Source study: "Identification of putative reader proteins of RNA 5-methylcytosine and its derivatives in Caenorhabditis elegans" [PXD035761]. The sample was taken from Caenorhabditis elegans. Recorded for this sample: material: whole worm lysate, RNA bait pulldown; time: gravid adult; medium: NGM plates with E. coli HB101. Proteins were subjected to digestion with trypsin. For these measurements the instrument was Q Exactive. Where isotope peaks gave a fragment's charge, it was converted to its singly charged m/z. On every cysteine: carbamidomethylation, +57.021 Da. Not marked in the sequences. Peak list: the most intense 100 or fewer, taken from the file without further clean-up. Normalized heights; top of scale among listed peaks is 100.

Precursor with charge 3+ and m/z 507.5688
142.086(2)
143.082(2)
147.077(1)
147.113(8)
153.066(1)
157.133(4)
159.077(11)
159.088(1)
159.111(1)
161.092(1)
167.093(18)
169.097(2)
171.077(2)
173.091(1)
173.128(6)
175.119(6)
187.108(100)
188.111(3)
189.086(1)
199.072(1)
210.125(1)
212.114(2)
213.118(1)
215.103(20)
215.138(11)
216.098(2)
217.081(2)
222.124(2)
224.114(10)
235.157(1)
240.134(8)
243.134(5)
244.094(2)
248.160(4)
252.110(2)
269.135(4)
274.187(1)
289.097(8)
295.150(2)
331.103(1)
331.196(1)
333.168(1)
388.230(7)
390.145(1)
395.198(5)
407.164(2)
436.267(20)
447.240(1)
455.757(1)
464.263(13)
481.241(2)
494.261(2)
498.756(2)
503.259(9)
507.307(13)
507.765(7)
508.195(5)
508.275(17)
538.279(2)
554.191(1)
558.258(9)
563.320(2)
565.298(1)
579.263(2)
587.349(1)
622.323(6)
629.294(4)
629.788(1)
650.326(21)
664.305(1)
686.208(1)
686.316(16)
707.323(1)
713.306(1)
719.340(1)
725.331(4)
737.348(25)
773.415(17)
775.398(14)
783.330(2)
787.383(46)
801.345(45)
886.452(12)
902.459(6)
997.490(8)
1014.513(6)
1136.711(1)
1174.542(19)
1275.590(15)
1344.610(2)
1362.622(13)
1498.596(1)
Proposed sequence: ASSTCQVHFDNVR 99%
Mods: only the fixed ones | Theoretical neutral mass: 1519.6838 Da | Error: +0.5 ppm | Intensity explained: 28% | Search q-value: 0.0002 | Species: Caenorhabditis elegans | Order not shown by the fragments: none
Fragment matches: 787.38 y6, 650.33 y5, 1174.54 y9, 1275.59 y10, 1362.62 y11, 886.45 y7, 159.08 b2, 503.26 y4, 997.49 y8-NH3, 388.23 y3, 175.12 y1, 1014.51 y8, 629.29 y10-H2O²⁺, 725.33 y12²⁺, 1344.61 y11-H2O, 498.76 y8-H2O²⁺, 579.26 y9-NH3²⁺, 390.15 internal TCQ, 274.19 y2